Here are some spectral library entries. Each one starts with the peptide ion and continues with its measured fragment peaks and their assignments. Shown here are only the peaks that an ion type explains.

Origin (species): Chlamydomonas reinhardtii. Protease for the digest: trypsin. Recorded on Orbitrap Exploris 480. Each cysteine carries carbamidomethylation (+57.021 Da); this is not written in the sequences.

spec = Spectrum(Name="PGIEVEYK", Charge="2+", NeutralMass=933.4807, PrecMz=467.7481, peaks={155.0821: (53, "b2"), 171.1134: (7, "int(GI)"), 201.1238: (5, "int(EV-CO)"), 215.1396: (3, "int(IE-CO)"), 229.1188: (7, "int(EV)"), 240.1713: (5, "a3"), 243.1346: (5, "int(IE)"), 268.1664: (13, "b3"), 292.1657: (7, "y2-H2O"), 300.1559: (10, "int(GIE)"), 310.1766: (48, "y2"), 342.2014: (2, "int(IEV)"), 358.1607: (5, "int(EVE)"), 369.2141: (5, "a4"), 379.1983: (4, "b4-H2O"), 397.2086: (22, "b4"), 399.2245: (6, "int(GIEV)"), 421.2087: (12, "y3-H2O"), 439.2180: (12, "y3"), 471.2444: (3, "int(IEVE)"), 496.2760: (10, "b5"), 538.2883: (20, "y4"), 597.3242: (6, "a6"), 625.3196: (20, "b6"), 649.3192: (6, "y5-H2O"), 667.3308: (33, "y5"), 780.4146: (26, "y6"), 788.3875: (3, "b7"), 837.4368: (100, "y7")})
Posterior probability: 99%